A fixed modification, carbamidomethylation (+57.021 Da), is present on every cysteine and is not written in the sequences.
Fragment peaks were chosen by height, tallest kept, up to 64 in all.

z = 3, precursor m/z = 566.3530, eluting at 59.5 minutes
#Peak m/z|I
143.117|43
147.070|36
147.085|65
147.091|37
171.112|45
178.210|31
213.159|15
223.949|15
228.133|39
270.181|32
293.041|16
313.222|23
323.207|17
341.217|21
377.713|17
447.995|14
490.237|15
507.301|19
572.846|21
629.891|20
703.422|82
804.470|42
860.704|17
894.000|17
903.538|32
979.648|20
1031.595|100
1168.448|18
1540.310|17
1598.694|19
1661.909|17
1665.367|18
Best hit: VAGLVLLGAVTPVFGKR 99%
Formula: C80H137N21O19; Monoisotopic mass: 1696.0400 Da; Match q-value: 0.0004; Order not shown by the fragments: V1-A2, V5-L6, G8-A9, P12-V13, F14-R17
Interpreted peaks:
y10 1031.595
y6 703.422
b2 171.112
a2 143.117
y7 804.470
b3 228.133
y8 903.538
int(GLV) 270.181
a4 313.222
y11++ 572.846
b4 341.217
y4 507.301
b4-H2O 323.207
int(LV) 213.159

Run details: The protease used was trypsin. Fragmentation was carried out by HCD, with Orbitrap Fusion Lumos as the instrument.